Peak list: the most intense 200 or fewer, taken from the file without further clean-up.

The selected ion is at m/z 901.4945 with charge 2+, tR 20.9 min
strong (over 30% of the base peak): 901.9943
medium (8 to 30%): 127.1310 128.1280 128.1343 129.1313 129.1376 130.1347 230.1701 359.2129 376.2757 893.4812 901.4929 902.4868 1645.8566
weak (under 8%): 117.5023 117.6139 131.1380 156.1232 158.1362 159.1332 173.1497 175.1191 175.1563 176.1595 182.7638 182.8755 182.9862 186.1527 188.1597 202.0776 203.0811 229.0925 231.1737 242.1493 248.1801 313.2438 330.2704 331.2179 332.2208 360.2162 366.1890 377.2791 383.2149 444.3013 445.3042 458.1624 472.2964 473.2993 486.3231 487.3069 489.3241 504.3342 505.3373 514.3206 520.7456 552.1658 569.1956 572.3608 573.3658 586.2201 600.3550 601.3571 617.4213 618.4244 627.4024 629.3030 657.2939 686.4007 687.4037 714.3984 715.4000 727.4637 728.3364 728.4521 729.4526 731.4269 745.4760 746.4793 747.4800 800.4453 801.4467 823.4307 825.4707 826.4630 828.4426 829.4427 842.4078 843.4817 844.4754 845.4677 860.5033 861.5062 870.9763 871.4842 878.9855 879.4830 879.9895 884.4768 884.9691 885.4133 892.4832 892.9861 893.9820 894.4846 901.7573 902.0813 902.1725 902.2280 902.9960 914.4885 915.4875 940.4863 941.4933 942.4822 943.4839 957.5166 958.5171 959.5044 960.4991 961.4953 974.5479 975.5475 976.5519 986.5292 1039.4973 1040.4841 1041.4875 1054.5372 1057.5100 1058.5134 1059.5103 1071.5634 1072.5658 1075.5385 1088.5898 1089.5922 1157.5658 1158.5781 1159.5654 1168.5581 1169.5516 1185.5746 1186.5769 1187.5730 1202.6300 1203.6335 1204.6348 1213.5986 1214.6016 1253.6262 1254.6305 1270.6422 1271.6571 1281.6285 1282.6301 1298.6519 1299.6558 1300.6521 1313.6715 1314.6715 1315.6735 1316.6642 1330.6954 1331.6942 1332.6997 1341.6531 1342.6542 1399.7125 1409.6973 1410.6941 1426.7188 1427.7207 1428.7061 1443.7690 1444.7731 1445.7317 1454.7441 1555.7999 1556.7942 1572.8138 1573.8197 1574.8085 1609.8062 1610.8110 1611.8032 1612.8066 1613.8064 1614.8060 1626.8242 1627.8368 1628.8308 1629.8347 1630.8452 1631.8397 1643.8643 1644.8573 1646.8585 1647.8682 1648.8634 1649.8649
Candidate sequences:
1. [TMT6plex]-ELQNNNDQLQK[TMT6plex] (confidence 99%)
Modifications: a TMT 6/10/11-plex tag on the N-terminus and a TMT 6/10/11-plex tag on K11 | Molecular formula: C70[13C]8H130N20[15N]2O26 | Precursor error: +0.5 ppm | Explained intensity: 56%
Assignments:
129.1313 reporter
130.1347 reporter
129.1376 reporter
127.1310 reporter
230.1701 tag ion
128.1343 reporter
128.1280 reporter
359.2129 b1
901.4929 parent^2
376.2757 y1
1058.5134 b7 iso1
504.3342 y2
745.4760 y4
892.9861 parent-17^2
600.3550 b3
472.2964 b2
1057.5100 b7
746.4793 y4 iso1
331.2179 a1
1186.5769 b8 iso1
617.4213 y3
1203.6335 y8 iso1
1185.5746 b8
601.3571 b3 iso1
714.3984 b4
1202.6300 y8
360.2162 b1 iso1
505.3373 y2 iso1
1089.5922 y7 iso1
444.3013 a2
377.2791 y1 iso1
728.4521 y4-17
473.2993 b2 iso1
231.1737 tag ion iso1
860.5033 y5
828.4426 b5
1088.5898 y7
715.4000 b4 iso1
618.4244 y3 iso1
942.4822 b6
943.4839 b6 iso1
974.5479 y6
829.4427 b5 iso1
572.3608 a3
1426.7188 b10
1298.6519 b9
1314.6715 y9-17 iso1
861.5062 y5 iso1
1040.4841 b7-17
975.5475 y6 iso1
1041.4875 b7-17 iso1
729.4526 y4-17 iso1
131.1380 reporter
1059.5103 b7 iso2
1330.6954 y9
1313.6715 y9-17
1443.7690 y10
487.3069 y2-17
686.4007 a4
445.3042 a2 iso1
573.3658 a3 iso1
1072.5658 y7-17 iso1
1187.5730 b8 iso2
1282.6301 b9-17 iso1
1204.6348 y8 iso2
727.4637 y4-18
892.4832 parent-18^2
800.4453 a5
332.2208 a1 iso1
801.4467 a5 iso1
1071.5634 y7-17
242.1493 internal LQ
1315.6735 y9-17 iso2
486.3231 y2-18
1281.6285 b9-17
747.4800 y4 iso2
1409.6973 b10-17
914.4885 a6
843.4817 y5-17
687.4037 a4 iso1
957.5166 y6-17
458.1624 internal NNND
976.5519 y6 iso2
229.0925 internal NN
1039.4973 b7-18
915.4875 a6 iso1

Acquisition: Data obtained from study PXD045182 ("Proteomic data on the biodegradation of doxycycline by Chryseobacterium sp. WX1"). The biological material was derived from Chryseobacterium sp. P567. The sample: strain: WX1; material: cells; time: 24 h; medium: doxycycline degradation medium. The protease used was trypsin. Instrument used: Orbitrap Exploris 480. Fragmentation used: HCD.